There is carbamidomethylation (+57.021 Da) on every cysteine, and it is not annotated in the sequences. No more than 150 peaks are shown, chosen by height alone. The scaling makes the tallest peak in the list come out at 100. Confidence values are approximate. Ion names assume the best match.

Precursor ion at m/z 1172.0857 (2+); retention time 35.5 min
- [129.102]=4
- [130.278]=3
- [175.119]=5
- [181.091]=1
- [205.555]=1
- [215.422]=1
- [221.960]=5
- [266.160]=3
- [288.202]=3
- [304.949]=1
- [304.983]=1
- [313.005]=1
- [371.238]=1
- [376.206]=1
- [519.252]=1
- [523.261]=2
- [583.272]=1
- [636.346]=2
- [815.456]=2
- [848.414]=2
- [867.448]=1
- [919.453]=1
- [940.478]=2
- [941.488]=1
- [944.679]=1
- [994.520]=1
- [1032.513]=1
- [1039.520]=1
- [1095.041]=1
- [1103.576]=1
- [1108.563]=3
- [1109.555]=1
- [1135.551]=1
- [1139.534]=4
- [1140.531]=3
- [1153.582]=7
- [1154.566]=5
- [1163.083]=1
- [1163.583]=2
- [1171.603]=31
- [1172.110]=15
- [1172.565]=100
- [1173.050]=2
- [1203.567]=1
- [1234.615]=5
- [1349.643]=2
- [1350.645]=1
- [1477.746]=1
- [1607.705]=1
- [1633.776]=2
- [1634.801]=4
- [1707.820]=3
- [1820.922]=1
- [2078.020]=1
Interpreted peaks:
175.119,y1+
519.252,y4+
848.414,y7+
919.453,y8+
1032.513,y9+
1234.615,y11+
1349.643,y12+
1477.746,y13+
1707.820,y15+
1820.922,y16+
2078.020,y18+
1039.520,y18++
1103.576,y19++
266.160,b2+
523.261,b4+
636.346,b5+
994.520,b8+
1095.041,y19-NH3++
376.206,b3-H2O+
1163.083,prec-H2O++
1163.583,prec-H2O++ iso1
1350.645,y12+ iso1
Call: HKQELTEKDTTIASLEETNR (prob. 99%)
Monoisotopic mass: 2342.1714 Da
Precursor mass error: -6.2 ppm
Intensity explained: 16%
From protein: Rho-associated protein kinase 2 (Rock2, P70336)
Taxon: Mus musculus
Precursor neutral mass: 2342.157 Da
Order not shown by the fragments: Q3-E4, T6-E7, S14-E16, E17-N19

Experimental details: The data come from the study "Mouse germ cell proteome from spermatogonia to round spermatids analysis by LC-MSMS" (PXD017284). The material is from Mus musculus. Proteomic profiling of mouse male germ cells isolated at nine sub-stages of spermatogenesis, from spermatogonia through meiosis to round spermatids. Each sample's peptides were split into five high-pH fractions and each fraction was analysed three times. Experimental condition: material: male germ cells; fraction: fraction 1. The peptides come from proteins digested with trypsin. Fragmentation by HCD; spectra measured on Q Exactive HF.